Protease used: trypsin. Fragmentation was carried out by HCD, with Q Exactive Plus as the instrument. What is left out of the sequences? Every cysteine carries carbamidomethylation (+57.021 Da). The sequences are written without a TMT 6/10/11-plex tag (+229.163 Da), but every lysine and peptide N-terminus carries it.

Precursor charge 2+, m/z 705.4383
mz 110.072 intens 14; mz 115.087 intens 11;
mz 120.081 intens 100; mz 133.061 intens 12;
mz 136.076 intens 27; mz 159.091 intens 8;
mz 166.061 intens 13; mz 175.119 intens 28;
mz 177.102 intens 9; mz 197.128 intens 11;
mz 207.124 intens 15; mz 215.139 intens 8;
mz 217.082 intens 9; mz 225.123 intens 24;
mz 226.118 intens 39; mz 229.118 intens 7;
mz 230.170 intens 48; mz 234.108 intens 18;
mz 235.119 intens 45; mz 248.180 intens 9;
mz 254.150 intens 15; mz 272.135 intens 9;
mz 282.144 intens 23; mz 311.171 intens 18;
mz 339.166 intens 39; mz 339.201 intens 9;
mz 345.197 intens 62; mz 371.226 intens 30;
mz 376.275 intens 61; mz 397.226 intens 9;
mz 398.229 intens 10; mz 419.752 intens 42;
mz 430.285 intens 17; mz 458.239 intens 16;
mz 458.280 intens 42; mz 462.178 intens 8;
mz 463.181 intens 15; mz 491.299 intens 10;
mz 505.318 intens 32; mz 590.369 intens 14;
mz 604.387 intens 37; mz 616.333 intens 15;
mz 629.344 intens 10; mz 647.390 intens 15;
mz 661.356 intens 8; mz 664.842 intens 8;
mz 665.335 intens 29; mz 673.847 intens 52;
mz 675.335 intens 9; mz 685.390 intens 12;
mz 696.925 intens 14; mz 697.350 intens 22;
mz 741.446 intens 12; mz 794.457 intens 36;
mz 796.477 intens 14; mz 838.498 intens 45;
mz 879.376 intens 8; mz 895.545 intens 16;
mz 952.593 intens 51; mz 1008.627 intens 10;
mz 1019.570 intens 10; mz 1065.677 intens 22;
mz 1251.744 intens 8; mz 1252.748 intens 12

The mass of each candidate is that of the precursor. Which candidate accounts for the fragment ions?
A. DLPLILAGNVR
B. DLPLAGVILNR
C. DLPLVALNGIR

Which one? B, DLPLAGVILNR. Matched b and y ions by option: 5 for A, 8 for B and 5 for C.

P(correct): 0.99
Matched peaks: y1 (175.119), cleaved tag (230.170), y2-NH3 (272.135), internal PLAG (339.201), b1 (345.197), a2 (430.285), b2 (458.280), prec-NH3++ (696.925), b6 (796.477), b7 (895.545), y9 (952.593), b8 (1008.627), y10 (1065.677)